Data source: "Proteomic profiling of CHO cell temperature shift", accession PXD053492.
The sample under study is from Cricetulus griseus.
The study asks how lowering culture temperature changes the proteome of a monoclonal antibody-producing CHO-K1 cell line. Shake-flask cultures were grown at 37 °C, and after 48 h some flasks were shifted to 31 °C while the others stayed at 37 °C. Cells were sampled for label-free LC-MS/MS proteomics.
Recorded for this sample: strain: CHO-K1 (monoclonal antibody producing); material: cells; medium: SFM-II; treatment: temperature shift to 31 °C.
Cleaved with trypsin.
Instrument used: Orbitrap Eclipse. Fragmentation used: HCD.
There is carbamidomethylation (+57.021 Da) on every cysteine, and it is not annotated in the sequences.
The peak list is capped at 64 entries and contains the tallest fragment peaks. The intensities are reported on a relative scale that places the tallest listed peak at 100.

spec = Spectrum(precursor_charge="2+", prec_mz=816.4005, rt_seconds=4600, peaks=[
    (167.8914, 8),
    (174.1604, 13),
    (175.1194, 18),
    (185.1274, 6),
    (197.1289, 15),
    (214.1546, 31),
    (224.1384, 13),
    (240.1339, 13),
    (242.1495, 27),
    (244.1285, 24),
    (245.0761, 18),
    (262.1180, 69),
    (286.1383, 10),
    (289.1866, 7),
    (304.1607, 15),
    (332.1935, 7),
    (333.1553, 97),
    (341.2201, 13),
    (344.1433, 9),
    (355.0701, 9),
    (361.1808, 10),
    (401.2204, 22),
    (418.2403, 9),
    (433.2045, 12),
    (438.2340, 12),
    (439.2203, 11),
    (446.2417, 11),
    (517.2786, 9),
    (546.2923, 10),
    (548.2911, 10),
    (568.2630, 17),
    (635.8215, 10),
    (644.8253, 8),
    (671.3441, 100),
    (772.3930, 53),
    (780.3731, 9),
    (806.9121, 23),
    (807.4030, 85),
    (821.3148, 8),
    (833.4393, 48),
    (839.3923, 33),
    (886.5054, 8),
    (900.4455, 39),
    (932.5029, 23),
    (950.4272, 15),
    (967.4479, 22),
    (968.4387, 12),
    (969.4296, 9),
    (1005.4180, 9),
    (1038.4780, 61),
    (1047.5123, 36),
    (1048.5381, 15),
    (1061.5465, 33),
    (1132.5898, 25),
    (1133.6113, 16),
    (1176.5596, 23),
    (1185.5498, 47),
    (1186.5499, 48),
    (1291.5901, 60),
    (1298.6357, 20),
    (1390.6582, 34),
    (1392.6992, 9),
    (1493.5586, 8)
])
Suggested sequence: QLVDEFQTPGGVGER (very strong, 99%)
PTMs: none
Monoisotopic mass: 1630.7951 Da
Error: -5.3 ppm
Intensity explained: 43%
Source protein: Carnitine O-acetyltransferase (Crat, G3IL47)
Protein positions: 68-82
Taxon: Cricetulus griseus
Precursor neutral mass: 1630.786 Da
Marked peaks: y1 175.1194, a2 214.1546, b2-H2O 224.1384, b2 242.1495, DE internal 245.0761, VGE internal 286.1383, y2 304.1607, b3 341.2201, VDE internal 344.1433, y3 361.1808, b4-H2O 438.2340, b4-NH3 439.2203, y5 517.2786, b5-NH3 568.2630, y7 671.3441, y8 772.3930, precursor-H2O++ 807.4030, y9 900.4455, y10 1047.5123, y11 1176.5596, y12 1291.5901, y13 1390.6582
Probably mixed in: FNALFAQGNYSEAAK (2+), giving b2 262.1180, y3 289.1866, b3 333.1553, b4 446.2417, y8 839.3923, y9 967.4479, y10 1038.4780, y11 1185.5498, y12 1298.6357